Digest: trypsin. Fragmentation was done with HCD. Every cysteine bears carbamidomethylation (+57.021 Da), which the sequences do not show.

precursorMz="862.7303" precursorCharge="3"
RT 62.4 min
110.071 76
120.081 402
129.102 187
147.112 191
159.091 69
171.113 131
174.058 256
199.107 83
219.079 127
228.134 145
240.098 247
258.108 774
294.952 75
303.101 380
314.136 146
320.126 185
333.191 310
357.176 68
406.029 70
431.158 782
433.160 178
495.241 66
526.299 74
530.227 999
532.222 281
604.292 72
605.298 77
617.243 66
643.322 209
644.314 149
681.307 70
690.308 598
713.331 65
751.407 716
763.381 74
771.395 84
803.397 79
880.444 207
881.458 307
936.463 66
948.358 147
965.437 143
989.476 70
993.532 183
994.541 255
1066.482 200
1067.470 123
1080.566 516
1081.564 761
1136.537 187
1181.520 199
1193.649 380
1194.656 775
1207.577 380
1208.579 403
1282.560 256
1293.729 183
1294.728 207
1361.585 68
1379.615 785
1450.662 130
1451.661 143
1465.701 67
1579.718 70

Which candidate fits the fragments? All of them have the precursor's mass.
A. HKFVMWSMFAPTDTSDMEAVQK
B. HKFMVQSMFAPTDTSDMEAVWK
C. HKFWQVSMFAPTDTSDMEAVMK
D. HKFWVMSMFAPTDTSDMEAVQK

B, namely HKFMVQSMFAPTDTSDMEAVWK. Compare the matched b and y ions: 1 for A, 16 for B, 1 for C and 1 for D.

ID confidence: 0.99
Assignments:
- 110.071: H immonium
- 120.081: F immonium
- 129.102: y1-H2O
- 147.112: y1
- 159.091: W immonium
- 314.136: internal PTD
- 333.191: y2
- 495.241: b8(2+)
- 604.292: b10(2+)
- 617.243: internal PTDTSD
- 644.314: b11-NH3(2+)
- 681.307: y12-H2O(2+)
- 690.308: y12(2+)
- 763.381: y6
- 771.395: b6
- 965.437: y8
- 989.476: b8
- 1066.482: y9
- 1136.537: b9
- 1181.520: y10
- 1207.577: b10
- 1208.579: b10 13C
- 1282.560: y11
- 1361.585: y12-H2O
- 1379.615: y12
- 1450.662: y13
- 1451.661: y13 13C
- 1579.718: y14-H2O